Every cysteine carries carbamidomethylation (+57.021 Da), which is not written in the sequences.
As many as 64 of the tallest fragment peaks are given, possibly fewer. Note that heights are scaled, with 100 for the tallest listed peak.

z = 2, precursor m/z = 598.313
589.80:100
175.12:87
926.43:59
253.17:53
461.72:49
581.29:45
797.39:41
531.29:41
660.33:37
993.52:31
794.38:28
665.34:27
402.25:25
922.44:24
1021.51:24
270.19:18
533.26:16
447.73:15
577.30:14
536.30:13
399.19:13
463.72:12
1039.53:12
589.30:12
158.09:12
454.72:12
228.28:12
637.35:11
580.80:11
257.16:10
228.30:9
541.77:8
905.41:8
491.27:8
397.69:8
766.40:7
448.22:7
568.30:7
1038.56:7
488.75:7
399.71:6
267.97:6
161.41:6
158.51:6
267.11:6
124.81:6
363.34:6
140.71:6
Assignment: LREHEEQVR
Posterior probability: 99%
Formula: C49H82N18O17
Protein match: Stathmin (692907, A0A8R2C7C4)
Protein positions: 214-222
Protein's organism: Bombyx mori
Annotated peaks:
175.12	y(1)
402.25	y(3)
531.29	y(4)
660.33	y(5)
797.39	y(6)
926.43	y(7)
463.72	y(7)^2+
541.77	y(8)^2+
270.19	b(2)
665.34	b(5)
794.38	b(6)
397.69	b(6)^2+
922.44	b(7)
461.72	b(7)^2+
1021.51	b(8)
158.09	y(1)-17
257.16	y(2)-17
454.72	y(7)-18^2+
533.26	y(8)-17^2+
253.17	b(2)-17
905.41	b(7)-17
589.30	p-18^2+
589.80	p-17^2+
267.11	internal-EH

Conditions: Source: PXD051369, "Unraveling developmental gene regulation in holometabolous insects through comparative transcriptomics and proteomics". Sample source (organism): Bombyx mori. Experimental condition: material: whole animal; time: egg, freshly laid (white); stage: egg. Proteins were subjected to digestion with trypsin. Fragmentation by HCD; spectra measured on Orbitrap Exploris 480.